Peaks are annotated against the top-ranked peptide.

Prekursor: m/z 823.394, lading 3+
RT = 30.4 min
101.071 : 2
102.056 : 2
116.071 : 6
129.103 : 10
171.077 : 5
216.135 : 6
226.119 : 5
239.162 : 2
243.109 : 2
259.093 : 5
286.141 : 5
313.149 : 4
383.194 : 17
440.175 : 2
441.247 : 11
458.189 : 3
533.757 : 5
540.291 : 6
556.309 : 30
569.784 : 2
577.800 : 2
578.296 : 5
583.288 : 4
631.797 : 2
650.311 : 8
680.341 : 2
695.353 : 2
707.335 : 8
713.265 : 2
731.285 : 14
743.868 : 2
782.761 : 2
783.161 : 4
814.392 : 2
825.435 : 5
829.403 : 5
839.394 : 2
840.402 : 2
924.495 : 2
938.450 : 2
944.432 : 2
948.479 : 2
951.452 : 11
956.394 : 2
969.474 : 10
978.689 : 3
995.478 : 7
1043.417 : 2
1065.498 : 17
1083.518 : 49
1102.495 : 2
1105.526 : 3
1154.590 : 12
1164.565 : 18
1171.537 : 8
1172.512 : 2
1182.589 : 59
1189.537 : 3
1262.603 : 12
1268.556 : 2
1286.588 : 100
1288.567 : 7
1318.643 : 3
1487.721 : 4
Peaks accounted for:
116.071 y1 +P
556.309 y5
829.403 y8 +TGD
944.432 y9 +D
1102.495 y11 +GT
1189.537 y12 +S
1286.588 y13 +P
259.093 b2 +EE
458.189 b5 +AGA
969.474 b9
1083.518 b10 +N
1182.589 b11 +V
441.247 y4-H2O
1172.512 y12-NH3
440.175 b5-H2O
695.353 b7-H2O
1065.498 b10-H2O
1164.565 b11-H2O
583.288 b11-NH3(2+)
1262.603 b12-NH3
102.056 a1
1154.590 a11
216.135 int(SK)
226.119 int(PQ)
243.109 int(QN)
313.149 int(PQS)
101.071 Imm-Q
Match: EEAGARVQQNVPSGTDTGDPQSKP
Est. probability: 99%
Modified residues: none
Calculated mass: 2467.1575 Da
Bonds covered: 11 of 23
Taxon: Homo sapiens
Order taken from the database: A3-A5, R6-Q9, G14-T15, T17-D19, P20-K23

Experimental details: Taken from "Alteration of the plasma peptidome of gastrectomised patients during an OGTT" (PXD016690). Source species: Homo sapiens. Prep note: protease digestion skipped. Instrument of acquisition: Q Exactive.